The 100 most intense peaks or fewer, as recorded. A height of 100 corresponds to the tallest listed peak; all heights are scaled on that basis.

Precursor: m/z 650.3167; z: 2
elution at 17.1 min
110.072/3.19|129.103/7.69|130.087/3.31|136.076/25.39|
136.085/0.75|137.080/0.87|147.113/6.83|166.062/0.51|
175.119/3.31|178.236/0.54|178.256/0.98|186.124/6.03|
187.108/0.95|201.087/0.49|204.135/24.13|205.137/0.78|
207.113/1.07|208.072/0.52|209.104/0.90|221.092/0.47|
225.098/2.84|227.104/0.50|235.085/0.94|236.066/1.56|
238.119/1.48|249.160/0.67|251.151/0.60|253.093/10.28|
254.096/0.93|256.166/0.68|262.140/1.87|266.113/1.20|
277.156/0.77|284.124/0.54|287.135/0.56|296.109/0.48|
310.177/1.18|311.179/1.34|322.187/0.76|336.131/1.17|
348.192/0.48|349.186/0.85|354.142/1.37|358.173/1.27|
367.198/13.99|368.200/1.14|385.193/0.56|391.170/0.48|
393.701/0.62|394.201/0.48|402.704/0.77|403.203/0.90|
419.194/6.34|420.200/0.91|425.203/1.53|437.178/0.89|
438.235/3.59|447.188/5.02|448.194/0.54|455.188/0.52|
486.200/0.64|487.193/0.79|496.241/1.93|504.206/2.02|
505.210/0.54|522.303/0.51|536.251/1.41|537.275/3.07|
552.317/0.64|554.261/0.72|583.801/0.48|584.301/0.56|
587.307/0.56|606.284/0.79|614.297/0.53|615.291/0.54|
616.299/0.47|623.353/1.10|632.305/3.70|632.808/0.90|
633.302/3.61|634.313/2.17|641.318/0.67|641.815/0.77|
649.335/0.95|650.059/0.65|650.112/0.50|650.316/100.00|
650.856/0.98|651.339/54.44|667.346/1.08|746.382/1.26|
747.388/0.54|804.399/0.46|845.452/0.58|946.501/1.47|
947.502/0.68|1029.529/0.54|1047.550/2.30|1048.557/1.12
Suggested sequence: DHTTVLHAYDK
Estimated confidence: fairly confident, 90%
PTMs: none; Molecular formula: C57H86N16O19; Calculated monoisotopic mass: 1298.6255 Da; Error: -5.1 ppm; Matched intensity: 54%; Cleavages seen: 9 of 10; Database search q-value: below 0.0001; Neutral mass: 1298.619 Da; Stretches of unproven order: D1-H2
Explained peaks:
ion	m/z
y1	147.113
y2	262.140
y3	425.203
y4	496.241
y6	746.382
y7	845.452
y8	946.501
y9	1047.550
b2	253.093
b3	354.142
b4	455.188
b5	554.261
b6	667.346
b7	804.399
b7(2+)	402.704
y1-H2O	129.103
y1-NH3	130.087
y5-H2O	615.291
y9-H2O	1029.529
y10-H2O(2+)	583.801
b2-H2O	235.085
b3-H2O	336.131
b4-H2O	437.178
b5-H2O	536.251
b7-H2O(2+)	393.701
a2	225.098
prec-H2O(2+)	641.318
prec(2+)	650.316
int(HA)	209.104
int(LH)	251.151
int(LHA)	322.187
int(HAYD)	487.193
immonium H	110.072
immonium Y	136.076
immonium Y M+1	137.080
b2 M+1	254.096
b7-H2O(2+) M+1	394.201
y10-H2O(2+) M+1	584.301
prec-H2O(2+) M+1	641.815
y6 M+1	747.388
y8 M+1	947.502
y9 M+1	1048.557

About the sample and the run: The specimen is from Moorella thermoacetica ATCC 39073. The sample: strain: ATCC 39073. The protein sample was treated with trypsin for digestion. Instrument and fragmentation method: Orbitrap Fusion Lumos, HCD.